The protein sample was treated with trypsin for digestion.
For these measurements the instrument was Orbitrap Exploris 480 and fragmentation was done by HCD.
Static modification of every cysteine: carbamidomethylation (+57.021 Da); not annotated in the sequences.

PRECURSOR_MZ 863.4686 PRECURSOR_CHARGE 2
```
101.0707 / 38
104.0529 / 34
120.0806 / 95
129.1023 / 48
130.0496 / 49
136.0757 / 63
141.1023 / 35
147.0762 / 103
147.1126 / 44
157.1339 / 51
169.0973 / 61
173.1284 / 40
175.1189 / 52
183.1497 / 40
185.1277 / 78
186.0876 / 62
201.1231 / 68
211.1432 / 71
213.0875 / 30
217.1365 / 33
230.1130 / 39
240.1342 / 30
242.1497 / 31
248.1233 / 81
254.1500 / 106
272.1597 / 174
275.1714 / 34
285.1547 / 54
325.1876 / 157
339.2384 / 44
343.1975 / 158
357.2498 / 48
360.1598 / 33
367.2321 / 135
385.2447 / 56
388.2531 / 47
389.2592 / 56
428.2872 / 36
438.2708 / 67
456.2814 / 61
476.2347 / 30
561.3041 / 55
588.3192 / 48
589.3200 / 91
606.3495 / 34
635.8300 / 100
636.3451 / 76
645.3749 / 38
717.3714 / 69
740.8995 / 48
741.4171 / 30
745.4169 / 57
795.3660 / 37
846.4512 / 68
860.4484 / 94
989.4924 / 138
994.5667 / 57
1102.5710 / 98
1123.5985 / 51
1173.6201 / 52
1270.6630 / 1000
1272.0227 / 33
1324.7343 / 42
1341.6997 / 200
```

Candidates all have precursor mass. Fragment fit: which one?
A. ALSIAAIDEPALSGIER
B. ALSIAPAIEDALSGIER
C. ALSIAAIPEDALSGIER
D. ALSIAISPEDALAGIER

Best fit: B
Totals of matched b and y ions: 10 for A, 14 for B, 12 for C and 8 for D.

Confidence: very high, 99%
Peaks accounted for: y1 at 175.12 | y5 at 561.30 | y7 at 745.42 | y8 at 860.45 | y9 at 989.49 | y10 at 1102.57 | y11 at 1173.62 | y12 at 1270.66 | y12^2+ at 635.83 | y13 at 1341.70 | b2 at 185.13 | b3 at 272.16 | b4 at 385.24 | b5 at 456.28 | b3-18 at 254.15 | b4-18 at 367.23 | b5-18 at 438.27 | a2 at 157.13 | a4 at 357.25 | a5 at 428.29 | int(AP-28) at 141.10 | int(AP) at 169.10 | int(LS-28) at 173.13 | int(LS) at 201.12 | int(APA) at 240.13